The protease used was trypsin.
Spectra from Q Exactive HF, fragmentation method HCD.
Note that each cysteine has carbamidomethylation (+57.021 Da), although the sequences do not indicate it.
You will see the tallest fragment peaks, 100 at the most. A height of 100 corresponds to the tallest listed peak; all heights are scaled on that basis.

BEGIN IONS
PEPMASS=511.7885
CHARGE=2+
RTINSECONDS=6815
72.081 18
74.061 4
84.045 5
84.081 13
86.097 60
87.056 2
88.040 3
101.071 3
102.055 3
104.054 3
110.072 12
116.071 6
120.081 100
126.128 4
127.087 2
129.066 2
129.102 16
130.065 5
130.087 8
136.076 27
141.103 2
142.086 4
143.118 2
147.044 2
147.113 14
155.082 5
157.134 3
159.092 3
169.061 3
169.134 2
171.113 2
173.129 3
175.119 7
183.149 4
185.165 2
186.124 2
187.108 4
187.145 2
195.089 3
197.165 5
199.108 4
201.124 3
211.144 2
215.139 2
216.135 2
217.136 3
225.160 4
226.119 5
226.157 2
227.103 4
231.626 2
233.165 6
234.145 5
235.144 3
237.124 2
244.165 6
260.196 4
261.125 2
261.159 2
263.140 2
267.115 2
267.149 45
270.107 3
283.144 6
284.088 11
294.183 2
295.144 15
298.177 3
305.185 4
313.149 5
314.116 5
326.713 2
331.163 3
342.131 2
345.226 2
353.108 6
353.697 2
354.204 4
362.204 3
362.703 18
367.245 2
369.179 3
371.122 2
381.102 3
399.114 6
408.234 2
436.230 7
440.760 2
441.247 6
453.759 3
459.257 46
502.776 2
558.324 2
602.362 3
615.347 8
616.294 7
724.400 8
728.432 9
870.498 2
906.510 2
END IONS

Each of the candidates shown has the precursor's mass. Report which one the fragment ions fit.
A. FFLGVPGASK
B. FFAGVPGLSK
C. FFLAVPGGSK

A: FFLGVPGASK. Counting the matched b and y ions gives 9 for A, 4 for B and 6 for C.

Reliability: near certain, 99%
Peaks accounted for:
imm. F 120.081
imm. L/I 86.097
y5 459.257
a2 267.149
imm. V 72.081
y1-H2O 129.102
b2 295.144
y1 147.113
imm. K-NH3 84.081
y8 728.432
y1-NH3 130.087
y7 615.347
y5-H2O 441.247
int(FL-CO) 233.165
int(PGA) 226.119
int(PGAS) 313.149
int(PG) 155.082
y2 234.145
y3 305.185
int(GA-CO) 101.071
y4 362.204
int(GA) 129.066
int(LG) 171.113
int(LG-CO) 143.118
int(PG-CO) 127.087
y6 558.324
y2-H2O 216.135
int(FL) 261.159